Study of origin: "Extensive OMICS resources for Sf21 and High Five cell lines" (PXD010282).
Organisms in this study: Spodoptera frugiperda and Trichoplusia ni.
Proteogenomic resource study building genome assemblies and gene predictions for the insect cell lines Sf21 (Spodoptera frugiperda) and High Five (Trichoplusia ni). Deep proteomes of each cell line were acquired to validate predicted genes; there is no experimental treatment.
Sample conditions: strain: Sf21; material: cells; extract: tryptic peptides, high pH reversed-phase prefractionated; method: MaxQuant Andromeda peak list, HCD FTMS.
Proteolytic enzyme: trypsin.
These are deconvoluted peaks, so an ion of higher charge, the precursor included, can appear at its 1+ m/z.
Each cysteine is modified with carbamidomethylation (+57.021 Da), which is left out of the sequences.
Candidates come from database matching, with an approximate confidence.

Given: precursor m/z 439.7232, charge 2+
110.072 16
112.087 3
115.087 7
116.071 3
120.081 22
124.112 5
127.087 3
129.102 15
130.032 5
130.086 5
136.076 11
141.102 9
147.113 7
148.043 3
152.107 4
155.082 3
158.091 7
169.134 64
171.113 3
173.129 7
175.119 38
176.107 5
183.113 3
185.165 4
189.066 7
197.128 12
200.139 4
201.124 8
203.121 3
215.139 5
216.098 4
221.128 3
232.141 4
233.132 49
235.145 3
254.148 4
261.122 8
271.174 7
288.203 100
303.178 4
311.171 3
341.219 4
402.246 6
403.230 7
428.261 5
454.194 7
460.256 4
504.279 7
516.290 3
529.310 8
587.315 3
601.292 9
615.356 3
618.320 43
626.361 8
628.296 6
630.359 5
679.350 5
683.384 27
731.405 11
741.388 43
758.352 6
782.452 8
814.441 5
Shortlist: {"M(ox)INTDLR": 0.99}
Modifications: oxidation on M1
Calculated monoisotopic mass: 877.4328 Da
Error: -1.0 ppm
Explained intensity: 41%
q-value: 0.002
Protein: SFRICE_015383 (LOC118262287, A0A2H1VUB8)
Residues: 43-49
Order taken from the database: none
Matched peaks: 175.119 is y1 | 288.203 is y2 | 403.230 is y3 | 504.279 is y4 | 618.320 is y5 | 731.405 is y6 | 158.091 is y1-NH3 | 271.174 is y2-NH3 | 601.292 is y5-NH3 | 197.128 is b2-CH4SO | 311.171 is b3-CH4SO | 233.132 is a2 | 112.087 is immonium R-NH3